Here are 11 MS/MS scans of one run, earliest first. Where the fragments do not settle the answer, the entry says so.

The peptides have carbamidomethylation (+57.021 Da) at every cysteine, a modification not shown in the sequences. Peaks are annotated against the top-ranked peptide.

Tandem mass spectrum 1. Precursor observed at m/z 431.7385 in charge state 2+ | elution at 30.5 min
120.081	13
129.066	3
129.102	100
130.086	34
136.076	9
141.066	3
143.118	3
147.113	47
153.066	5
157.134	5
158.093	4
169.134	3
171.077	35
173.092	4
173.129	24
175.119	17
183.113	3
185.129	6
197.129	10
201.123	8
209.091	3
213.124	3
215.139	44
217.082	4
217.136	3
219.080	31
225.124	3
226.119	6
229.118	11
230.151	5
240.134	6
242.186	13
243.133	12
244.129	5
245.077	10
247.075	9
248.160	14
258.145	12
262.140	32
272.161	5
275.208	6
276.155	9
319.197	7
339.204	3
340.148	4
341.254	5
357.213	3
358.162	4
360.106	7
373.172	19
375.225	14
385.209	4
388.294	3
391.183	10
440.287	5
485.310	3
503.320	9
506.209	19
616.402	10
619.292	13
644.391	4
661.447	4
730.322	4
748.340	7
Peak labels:
147.11 y1
276.16 y2
375.23 y3
503.32 y4
616.40 y5
247.08 b2
129.10 y1-H2O
130.09 y1-NH3
258.15 y2-H2O
357.21 y3-H2O
485.31 y4-H2O
219.08 a2
341.25 int LKV
Leading candidate: DMLKVEK [90%]
Monoisotopic mass: 861.4630 Da
Order not shown by the fragments: D1-M2

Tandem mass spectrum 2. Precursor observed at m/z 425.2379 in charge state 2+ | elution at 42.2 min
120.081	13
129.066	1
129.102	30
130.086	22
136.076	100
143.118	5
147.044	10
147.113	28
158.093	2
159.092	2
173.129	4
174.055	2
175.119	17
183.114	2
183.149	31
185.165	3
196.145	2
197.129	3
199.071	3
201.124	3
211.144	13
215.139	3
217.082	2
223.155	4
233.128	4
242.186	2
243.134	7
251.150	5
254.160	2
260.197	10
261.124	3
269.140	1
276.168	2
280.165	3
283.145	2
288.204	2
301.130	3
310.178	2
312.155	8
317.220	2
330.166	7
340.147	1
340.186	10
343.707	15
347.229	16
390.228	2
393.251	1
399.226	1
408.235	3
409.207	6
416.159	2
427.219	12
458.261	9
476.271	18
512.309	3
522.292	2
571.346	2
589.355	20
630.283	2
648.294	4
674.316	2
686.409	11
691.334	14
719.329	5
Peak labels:
147.11 y1
260.20 y2
347.23 y3
476.27 y4
589.36 y5
686.41 y6
343.71 y6++
261.12 b2
129.10 y1-H2O
130.09 y1-NH3
242.19 y2-H2O
458.26 y4-H2O
571.35 y5-H2O
233.13 a2
173.13 int SL-CO
183.11 int SL-H2O
183.15 int PI-CO
199.07 int ES-H2O
201.12 int SL
211.14 int PI
215.14 int IE-CO
217.08 int ES
243.13 int IE
312.16 int IES-H2O
330.17 int IES
340.19 int PIE
427.22 int PIES
136.08 immonium Y
Leading candidate: YPIESLK [98%]
Monoisotopic mass: 848.4644 Da
Order not shown by the fragments: none

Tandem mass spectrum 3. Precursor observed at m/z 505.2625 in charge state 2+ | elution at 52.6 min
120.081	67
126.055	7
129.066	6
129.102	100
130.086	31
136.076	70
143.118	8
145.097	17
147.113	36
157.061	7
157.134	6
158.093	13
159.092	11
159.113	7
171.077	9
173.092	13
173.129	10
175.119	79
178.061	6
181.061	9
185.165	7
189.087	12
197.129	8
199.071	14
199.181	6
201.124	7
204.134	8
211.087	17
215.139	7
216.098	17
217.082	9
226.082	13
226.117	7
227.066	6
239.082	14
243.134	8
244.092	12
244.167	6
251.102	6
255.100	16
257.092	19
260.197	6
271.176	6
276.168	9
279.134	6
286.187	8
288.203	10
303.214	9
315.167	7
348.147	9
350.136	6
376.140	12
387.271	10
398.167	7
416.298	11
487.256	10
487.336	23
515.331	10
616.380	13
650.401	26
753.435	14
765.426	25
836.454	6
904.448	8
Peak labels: no ion series assigned
Leading candidate: not identified

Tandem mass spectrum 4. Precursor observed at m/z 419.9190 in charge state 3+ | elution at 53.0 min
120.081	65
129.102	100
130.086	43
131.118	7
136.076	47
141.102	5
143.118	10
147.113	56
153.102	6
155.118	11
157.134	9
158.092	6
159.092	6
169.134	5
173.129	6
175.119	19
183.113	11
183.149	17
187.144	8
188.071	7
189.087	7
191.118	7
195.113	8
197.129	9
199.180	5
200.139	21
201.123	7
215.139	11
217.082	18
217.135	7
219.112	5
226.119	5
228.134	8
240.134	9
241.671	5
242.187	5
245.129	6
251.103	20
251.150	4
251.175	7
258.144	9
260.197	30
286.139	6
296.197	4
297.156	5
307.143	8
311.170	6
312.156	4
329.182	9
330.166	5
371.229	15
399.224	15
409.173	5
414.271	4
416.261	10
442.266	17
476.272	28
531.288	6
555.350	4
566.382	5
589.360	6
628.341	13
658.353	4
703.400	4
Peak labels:
147.11 y1
260.20 y2
476.27 y4
589.36 y5
703.40 y6
200.14 b2
329.18 b3
442.27 b4
555.35 b5
129.10 y1-H2O
130.09 y1-NH3
242.19 y2-H2O
371.23 y3-H2O
183.11 b2-NH3
311.17 b3-H2O
312.16 b3-NH3
414.27 a4
330.17 int ISE
Leading candidate: AKEILNISEIK [99%]
Monoisotopic mass: 1256.7340 Da
Order not shown by the fragments: A1-K2, S8-E9

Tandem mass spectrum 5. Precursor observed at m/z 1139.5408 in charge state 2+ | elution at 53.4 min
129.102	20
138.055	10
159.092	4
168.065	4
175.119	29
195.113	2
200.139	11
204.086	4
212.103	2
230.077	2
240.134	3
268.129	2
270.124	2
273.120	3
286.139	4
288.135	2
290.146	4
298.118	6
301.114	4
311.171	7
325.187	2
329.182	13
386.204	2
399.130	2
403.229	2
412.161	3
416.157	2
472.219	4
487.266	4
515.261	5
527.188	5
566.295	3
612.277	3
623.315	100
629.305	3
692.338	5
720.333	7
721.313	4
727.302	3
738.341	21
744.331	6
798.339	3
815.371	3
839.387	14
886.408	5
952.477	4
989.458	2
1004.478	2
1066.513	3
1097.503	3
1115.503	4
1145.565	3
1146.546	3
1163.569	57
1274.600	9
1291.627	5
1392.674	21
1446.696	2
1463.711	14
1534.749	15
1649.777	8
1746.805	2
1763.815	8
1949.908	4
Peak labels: no ion series assigned
Leading candidate: unassigned
Some peaks fit a peptide that may have been co-isolated: AKEWNDAATQPNITNGYIDR, 2+, precursor 1139.05. Ions: y1 175.12, b2 200.14, y2 290.15, b3 329.18, y3 403.23, b4 515.26, y4 566.30, y5 623.32, b5 629.31, b6 744.33, b7 815.37, b8 886.41

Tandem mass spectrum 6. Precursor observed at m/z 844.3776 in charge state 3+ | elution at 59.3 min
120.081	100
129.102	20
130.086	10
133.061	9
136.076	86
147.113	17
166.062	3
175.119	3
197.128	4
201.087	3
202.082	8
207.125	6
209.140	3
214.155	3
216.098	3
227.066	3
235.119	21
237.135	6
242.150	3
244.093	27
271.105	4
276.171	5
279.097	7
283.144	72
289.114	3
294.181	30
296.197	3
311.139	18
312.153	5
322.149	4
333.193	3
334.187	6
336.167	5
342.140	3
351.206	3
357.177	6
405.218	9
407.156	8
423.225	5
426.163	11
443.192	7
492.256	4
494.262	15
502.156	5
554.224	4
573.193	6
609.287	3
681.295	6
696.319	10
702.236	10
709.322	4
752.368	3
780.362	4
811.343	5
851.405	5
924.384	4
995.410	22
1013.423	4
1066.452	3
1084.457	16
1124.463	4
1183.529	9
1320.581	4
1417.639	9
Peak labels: no ion series assigned
Leading candidate: not identified

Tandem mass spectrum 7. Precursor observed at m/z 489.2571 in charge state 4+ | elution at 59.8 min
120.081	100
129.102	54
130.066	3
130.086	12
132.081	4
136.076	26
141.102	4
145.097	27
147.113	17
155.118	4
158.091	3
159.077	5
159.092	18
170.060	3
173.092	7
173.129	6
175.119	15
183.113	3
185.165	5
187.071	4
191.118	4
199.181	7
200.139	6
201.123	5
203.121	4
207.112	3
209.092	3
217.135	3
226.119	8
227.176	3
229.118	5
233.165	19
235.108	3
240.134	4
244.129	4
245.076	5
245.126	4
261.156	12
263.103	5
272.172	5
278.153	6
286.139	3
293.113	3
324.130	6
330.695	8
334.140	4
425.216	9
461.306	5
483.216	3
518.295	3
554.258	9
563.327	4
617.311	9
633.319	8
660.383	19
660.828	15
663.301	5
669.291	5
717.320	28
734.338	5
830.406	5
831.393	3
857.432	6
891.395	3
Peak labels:
147.11 y1
261.16 y2
518.30 y5
633.32 y6
173.09 b2
129.10 y1-H2O
130.09 y1-NH3
244.13 y2-NH3
145.10 a2
159.09 immonium W
Leading candidate: TAWGEHIGLDLKDASVNK [90%]
Monoisotopic mass: 1952.9956 Da
Order not shown by the fragments: T1-A2, W3-K12, A14-V16

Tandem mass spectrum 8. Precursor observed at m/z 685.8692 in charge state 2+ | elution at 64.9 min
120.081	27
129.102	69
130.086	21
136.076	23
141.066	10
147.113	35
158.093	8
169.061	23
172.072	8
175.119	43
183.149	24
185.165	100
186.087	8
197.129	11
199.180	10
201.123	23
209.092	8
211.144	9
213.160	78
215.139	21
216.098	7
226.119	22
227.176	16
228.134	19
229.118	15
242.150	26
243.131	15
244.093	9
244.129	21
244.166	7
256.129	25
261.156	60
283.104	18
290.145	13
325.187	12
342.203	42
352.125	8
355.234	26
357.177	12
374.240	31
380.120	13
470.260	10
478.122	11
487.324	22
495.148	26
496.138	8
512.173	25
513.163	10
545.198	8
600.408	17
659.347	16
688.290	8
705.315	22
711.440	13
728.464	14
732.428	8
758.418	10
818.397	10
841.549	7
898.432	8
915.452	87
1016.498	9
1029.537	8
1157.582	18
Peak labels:
147.11 y1
261.16 y2
374.24 y3
487.32 y4
600.41 y5
728.46 y6
841.55 y7
129.10 y1-H2O
130.09 y1-NH3
244.13 y2-NH3
711.44 y6-NH3
169.06 b2-H2O
283.10 b3-H2O
512.17 b5-H2O
355.23 int IQL
357.18 int DIQ
470.26 int DIQL
Leading candidate: EGNNDIQLLLNK [99%]
Monoisotopic mass: 1369.7201 Da
Order not shown by the fragments: E1-D5

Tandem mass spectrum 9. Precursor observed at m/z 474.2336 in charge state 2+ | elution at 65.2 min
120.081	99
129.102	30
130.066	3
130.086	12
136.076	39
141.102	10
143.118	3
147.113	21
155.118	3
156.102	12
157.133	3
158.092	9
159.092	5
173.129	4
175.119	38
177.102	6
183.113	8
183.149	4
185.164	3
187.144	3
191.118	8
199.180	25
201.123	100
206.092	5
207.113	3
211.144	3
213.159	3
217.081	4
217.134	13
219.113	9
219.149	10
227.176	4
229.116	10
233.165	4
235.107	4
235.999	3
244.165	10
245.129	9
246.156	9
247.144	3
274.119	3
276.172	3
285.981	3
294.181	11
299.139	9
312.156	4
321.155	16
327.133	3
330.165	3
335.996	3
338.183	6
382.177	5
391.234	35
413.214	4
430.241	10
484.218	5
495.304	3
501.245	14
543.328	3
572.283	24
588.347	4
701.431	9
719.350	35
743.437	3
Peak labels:
175.12 y1
338.18 y2
501.25 y3
572.28 y4
719.35 y5
229.12 b2
158.09 y1-NH3
321.16 y2-NH3
484.22 y3-NH3
201.12 a2
191.12 int FA-CO
207.11 int AY-CO
219.11 int FA
235.11 int AY
299.14 int YY-CO
327.13 int YY
382.18 int FAY
120.08 immonium F
136.08 immonium Y
Leading candidate: DIFAYYR [80%]

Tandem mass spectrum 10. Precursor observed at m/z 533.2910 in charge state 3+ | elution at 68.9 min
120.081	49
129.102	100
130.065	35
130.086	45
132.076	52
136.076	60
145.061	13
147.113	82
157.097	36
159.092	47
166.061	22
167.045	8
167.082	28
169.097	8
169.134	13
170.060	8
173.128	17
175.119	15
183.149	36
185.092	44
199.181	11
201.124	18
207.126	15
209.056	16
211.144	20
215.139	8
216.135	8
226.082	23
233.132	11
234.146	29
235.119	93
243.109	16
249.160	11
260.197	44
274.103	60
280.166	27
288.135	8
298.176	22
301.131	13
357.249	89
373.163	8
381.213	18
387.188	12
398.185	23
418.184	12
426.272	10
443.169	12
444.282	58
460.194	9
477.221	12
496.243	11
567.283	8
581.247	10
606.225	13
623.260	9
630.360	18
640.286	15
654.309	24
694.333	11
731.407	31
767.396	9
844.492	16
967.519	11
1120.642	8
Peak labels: no ion series assigned
Leading candidate: unknown

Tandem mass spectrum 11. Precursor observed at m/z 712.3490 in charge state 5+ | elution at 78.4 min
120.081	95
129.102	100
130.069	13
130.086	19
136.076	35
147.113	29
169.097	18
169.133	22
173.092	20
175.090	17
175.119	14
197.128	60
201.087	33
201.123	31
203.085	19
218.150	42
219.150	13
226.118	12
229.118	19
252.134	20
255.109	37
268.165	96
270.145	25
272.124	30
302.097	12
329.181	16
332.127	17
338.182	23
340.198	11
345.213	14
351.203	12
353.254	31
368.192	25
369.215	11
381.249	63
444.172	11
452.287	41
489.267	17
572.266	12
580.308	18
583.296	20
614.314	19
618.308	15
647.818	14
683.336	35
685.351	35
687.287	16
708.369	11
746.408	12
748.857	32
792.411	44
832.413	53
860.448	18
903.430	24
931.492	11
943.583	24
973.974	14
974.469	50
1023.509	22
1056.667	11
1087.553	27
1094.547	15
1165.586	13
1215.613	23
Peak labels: no ion series assigned
Leading candidate: none found

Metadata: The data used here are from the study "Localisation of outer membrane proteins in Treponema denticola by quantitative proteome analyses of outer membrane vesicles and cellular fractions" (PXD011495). Organism(s): Treponema denticola ATCC 35405. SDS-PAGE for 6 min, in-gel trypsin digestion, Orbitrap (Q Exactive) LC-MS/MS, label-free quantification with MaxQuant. The sample: strain: ATCC 35405. Digestion of the proteins employed trypsin. For these measurements the instrument was Q Exactive.